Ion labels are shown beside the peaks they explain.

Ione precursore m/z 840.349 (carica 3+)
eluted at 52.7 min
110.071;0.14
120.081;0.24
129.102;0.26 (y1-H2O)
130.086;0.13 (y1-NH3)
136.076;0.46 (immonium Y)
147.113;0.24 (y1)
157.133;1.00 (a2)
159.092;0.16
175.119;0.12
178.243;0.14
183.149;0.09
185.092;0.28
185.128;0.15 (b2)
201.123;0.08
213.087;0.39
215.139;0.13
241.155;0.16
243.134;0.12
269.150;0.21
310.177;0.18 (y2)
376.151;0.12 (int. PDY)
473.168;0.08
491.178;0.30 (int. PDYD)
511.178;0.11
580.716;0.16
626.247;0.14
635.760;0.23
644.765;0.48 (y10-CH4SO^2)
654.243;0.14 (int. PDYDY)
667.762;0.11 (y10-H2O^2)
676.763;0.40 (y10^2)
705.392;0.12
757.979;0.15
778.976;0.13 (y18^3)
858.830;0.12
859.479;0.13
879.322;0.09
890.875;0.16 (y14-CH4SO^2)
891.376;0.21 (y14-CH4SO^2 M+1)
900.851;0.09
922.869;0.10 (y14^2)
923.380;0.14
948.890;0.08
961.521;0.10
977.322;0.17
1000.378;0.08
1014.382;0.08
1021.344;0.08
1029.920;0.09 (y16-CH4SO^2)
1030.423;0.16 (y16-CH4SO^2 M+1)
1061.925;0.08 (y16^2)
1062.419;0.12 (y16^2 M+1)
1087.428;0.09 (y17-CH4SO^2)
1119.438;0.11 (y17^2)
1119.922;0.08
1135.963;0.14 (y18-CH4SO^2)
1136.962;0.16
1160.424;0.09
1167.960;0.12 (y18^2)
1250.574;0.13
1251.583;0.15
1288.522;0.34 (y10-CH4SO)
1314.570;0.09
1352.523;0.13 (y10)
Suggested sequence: AIPDYDYITDPAAYYEM[Oxidation]YYK with a calcium ion in place of two protons (+37.947 Da) (unlocalised)
Assignment confidence: 0.40
Measured neutral mass: 2518.025 Da

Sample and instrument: Organism: Prevotella intermedia ATCC 25611 = DSM 20706. The sample: strain: ATCC 25611; medium: brain-heart infusion and tryptic soy broth with hemin, vitamin K and cysteine; time: 24 h growth. Digestion of the proteins employed trypsin. These spectra were measured on Orbitrap Fusion Lumos.